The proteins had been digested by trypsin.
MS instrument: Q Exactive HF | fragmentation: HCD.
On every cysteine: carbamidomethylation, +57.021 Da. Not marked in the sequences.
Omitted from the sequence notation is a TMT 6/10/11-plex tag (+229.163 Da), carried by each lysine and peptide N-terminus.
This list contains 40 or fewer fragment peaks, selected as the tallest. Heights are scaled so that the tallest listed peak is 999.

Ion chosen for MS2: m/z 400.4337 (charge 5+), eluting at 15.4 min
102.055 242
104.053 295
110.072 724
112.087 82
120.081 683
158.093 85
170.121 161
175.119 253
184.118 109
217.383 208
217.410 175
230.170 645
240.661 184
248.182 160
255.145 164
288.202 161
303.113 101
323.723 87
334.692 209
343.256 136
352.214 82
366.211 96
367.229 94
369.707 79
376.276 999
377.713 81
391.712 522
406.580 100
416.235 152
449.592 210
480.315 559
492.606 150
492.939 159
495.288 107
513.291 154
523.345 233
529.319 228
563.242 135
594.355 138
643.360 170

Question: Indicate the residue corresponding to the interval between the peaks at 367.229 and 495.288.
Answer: A gap of 128.059 fits glutamine (Q), residue mass 128.059.

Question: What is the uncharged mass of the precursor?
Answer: Applying (m/z − 1.00728) × 5 yields 1997.132 Da.

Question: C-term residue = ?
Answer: K (lysine).

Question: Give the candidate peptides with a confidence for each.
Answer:
1. HQVHEKEEFK 0.99

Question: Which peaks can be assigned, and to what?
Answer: 102.055 is imm E; 110.072 is imm H; 120.081 is imm F; 184.118 is b1²⁺; 230.170 is cleaved tag; 366.211 is b4²⁺; 367.229 is b1; 376.276 is y1; 406.580 is b6³⁺; 449.592 is b7³⁺; 492.606 is b8³⁺; 492.939 is b8³⁺ isotope; 495.288 is b2; 523.345 is y2; 594.355 is b3